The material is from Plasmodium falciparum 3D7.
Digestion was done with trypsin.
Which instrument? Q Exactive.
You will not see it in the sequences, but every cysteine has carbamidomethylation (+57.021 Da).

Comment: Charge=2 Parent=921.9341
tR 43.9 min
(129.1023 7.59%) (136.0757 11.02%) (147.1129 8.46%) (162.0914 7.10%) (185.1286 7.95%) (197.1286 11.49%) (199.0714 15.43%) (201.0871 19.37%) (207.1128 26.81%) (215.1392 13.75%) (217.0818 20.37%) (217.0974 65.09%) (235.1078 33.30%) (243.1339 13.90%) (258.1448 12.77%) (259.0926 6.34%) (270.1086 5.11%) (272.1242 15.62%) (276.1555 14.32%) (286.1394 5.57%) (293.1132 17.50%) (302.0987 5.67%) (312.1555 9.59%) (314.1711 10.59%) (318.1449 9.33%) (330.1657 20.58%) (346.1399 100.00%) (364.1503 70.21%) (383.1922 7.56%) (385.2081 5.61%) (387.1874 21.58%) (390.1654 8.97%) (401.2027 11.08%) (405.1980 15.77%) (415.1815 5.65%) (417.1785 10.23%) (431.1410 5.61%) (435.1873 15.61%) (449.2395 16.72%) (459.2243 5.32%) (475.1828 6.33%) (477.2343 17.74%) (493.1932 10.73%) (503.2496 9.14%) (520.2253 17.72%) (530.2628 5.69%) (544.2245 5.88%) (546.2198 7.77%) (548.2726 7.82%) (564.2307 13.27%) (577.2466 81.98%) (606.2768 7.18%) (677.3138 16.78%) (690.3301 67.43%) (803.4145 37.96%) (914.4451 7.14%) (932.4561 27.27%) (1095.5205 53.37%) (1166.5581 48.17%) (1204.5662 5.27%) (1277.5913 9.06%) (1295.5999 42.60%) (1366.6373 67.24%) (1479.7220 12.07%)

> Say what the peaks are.
y1-H2O 129.1023
imm(Y) 136.0757
y1 147.1129
internal IA 185.1286
internal SE-H2O 199.0714
internal AE 201.0871
a2 207.1128
internal EI-CO 215.1392
internal SE 217.0818
b2-H2O 217.0974
b2 235.1078
internal EI 243.1339
y2-H2O 258.1448
internal EE 259.0926
internal AEA 272.1242
y2 276.1555
internal LGD 286.1394
internal YE 293.1132
internal GDE 302.0987
internal SEI-H2O 312.1555
internal EIA 314.1711
internal SEI 330.1657
b3-H2O 346.1399
b3 364.1503
internal IAEA 385.2081
y3-H2O 387.1874
internal SEIA 401.2027
y3 405.1980
internal LGDE 415.1815
internal GDEE 431.1410
internal AEAY 435.1873
a4 449.2395
b4-H2O 459.2243
b4 477.2343
internal EAYE 493.1932
y4 520.2253
b5-H2O 530.2628
b5 548.2726
y5 577.2466
b6 677.3138
y6 690.3301
y7 803.4145
y8-H2O 914.4451
y8 932.4561
y9 1095.5205
y10 1166.5581
y11-H2O 1277.5913
y11 1295.5999
y12 1366.6373
y13 1479.7220

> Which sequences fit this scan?
FSEIAEAYEILGDEEK
Probability: 99%
Runners-up: n/a

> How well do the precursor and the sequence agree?
With a calculated m/z of 921.9358, the error comes to -1.9 ppm.